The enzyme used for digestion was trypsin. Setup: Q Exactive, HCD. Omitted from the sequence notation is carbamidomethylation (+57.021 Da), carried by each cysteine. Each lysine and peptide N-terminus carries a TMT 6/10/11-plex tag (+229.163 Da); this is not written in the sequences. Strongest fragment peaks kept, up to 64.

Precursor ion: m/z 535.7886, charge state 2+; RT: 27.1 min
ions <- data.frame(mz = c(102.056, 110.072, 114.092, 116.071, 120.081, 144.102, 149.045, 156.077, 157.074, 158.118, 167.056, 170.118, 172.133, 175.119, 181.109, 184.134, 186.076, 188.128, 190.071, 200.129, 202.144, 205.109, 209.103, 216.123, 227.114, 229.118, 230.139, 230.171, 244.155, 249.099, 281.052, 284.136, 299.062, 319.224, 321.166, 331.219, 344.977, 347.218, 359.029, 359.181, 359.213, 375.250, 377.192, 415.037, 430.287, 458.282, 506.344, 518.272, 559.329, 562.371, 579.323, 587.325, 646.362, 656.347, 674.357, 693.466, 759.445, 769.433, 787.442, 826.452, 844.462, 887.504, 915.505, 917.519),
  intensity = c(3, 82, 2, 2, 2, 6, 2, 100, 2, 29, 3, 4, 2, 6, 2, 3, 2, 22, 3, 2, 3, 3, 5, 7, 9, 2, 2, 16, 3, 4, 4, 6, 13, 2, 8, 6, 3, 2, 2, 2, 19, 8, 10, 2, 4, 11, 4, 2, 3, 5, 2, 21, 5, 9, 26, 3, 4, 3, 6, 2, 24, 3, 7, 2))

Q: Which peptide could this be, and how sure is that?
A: EVESIGAH (prob. 99%)

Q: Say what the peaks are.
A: 102.056 = immonium E | 110.072 = immonium H | 156.077 = y(1) | 209.103 = y(2)-H2O | 227.114 = y(2) | 229.118 = internal-VE | 230.171 = whole tag | 284.136 = y(3) | 331.219 = a(1) | 359.213 = b(1) | 430.287 = a(2) | 458.282 = b(2) | 559.329 = a(3) | 587.325 = b(3) | 646.362 = a(4) | 656.347 = b(4)-H2O | 674.357 = b(4) | 759.445 = a(5) | 769.433 = b(5)-H2O | 787.442 = b(5) | 826.452 = b(6)-H2O | 844.462 = b(6) | 887.504 = a(7) | 915.505 = b(7)

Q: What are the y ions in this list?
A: y1, y2 and y3.

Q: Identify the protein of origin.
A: Cytochrome b-c1 complex subunit 1, mitochondrial (Uqcrc1, Q9CZ13), residues 112 to 119.

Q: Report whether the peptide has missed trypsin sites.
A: No missed cleavages.